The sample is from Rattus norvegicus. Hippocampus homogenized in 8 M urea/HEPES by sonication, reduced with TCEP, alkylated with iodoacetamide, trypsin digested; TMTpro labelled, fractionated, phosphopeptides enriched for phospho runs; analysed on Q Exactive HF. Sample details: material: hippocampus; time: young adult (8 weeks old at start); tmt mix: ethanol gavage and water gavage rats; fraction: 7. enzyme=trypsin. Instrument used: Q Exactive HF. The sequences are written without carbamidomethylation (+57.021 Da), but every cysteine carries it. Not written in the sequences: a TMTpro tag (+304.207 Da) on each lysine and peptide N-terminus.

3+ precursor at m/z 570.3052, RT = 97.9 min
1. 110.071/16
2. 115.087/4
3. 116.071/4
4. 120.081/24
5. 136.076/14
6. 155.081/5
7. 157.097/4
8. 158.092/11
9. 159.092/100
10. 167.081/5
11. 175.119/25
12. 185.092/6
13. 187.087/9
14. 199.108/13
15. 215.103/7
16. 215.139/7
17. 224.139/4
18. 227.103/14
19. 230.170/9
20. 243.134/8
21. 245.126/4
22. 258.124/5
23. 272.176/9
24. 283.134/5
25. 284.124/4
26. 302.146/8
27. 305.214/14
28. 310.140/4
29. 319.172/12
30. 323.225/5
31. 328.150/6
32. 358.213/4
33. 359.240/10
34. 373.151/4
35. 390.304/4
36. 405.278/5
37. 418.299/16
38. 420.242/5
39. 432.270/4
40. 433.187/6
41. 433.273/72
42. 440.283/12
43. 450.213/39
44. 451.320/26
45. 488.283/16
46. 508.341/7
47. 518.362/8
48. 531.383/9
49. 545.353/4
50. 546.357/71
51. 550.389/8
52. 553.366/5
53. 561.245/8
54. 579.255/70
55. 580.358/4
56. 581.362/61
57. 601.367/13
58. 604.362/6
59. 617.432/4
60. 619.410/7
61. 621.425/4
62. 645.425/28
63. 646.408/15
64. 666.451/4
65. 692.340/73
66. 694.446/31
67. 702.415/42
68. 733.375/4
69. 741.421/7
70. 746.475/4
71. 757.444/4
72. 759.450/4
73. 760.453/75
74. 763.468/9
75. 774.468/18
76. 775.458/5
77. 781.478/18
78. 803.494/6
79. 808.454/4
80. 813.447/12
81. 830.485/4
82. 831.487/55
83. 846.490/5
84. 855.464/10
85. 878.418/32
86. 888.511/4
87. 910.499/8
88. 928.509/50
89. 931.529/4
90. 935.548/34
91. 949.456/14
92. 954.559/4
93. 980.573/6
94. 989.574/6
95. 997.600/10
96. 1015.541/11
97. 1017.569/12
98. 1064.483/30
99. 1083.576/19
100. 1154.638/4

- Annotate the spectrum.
  175.12 → y1 +R
319.17 → y3 +GS
450.21 → y4 +M
579.26 → y5 +E
692.34 → y6 +I
878.42 → y7 +W
949.46 → y8 +A
1064.48 → y9 +D
433.27 → b1 +Q
546.36 → b2 +L
645.43 → b3 +V
760.45 → b4 +D
831.49 → b5 +A
1017.57 → b6 +W
158.09 → y1-NH3
245.13 → y2-NH3
302.15 → y3-NH3
433.19 → y4-NH3
561.25 → y5-H2O
405.28 → a1
518.36 → a2
617.43 → a3
803.49 → a5
989.57 → a6
215.10 → int(VD)
215.14 → int(IE-CO)
243.13 → int(IE)
258.12 → int(AW)
373.15 → int(DAW)
159.09 → W immonium
305.21 → tag ion

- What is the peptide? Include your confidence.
  QLVDAWIEMGSR
ID confidence: 0.99
Not ruled out: -

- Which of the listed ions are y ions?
  y1, y3, y4, y5, y6, y7, y8 and y9.